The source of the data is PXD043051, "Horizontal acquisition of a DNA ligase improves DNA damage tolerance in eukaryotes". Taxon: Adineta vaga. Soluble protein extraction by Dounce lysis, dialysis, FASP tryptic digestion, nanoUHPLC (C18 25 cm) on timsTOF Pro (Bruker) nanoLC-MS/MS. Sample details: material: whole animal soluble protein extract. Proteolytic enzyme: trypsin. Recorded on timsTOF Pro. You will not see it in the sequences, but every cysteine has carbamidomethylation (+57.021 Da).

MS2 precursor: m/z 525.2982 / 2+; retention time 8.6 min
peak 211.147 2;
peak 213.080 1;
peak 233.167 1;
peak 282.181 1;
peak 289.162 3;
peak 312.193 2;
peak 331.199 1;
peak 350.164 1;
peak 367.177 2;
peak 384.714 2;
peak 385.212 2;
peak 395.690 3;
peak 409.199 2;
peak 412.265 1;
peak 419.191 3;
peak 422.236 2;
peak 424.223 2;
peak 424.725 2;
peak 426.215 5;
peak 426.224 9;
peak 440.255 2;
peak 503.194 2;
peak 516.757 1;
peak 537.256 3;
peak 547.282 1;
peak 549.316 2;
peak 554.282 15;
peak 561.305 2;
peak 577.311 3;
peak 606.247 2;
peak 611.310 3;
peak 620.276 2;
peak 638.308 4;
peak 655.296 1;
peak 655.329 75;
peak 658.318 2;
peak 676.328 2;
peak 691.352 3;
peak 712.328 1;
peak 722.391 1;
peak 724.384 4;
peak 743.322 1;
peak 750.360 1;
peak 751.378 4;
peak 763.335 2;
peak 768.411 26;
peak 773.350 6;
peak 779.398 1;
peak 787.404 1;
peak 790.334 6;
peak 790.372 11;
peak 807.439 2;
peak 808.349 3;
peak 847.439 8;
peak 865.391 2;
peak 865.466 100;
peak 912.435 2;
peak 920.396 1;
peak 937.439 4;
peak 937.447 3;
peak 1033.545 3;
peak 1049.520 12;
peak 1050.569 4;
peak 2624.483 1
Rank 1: ALPITQHNR
Probability: 99%
PTMs: none | Chemical formula: C45H76N16O13 | Theoretical neutral mass: 1048.5778 Da | Intensity explained: 67% | Backbone bonds with an ion: 6 of 8 | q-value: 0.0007 | Order taken from the database: A1-L2, N8-R9
Assignments: 282.18 = b3; 289.16 = y2; 312.19 = int PIT; 384.71 = y6++; 409.20 = y3-NH3; 424.73 = y7-NH3++; 426.22 = y3; 440.26 = int PITQ; 537.26 = y4-NH3; 554.28 = y4; 577.31 = int PITQH; 638.31 = y5-NH3; 655.33 = y5; 691.35 = int PITQHN; 751.38 = y6-NH3; 768.41 = y6; 865.47 = y7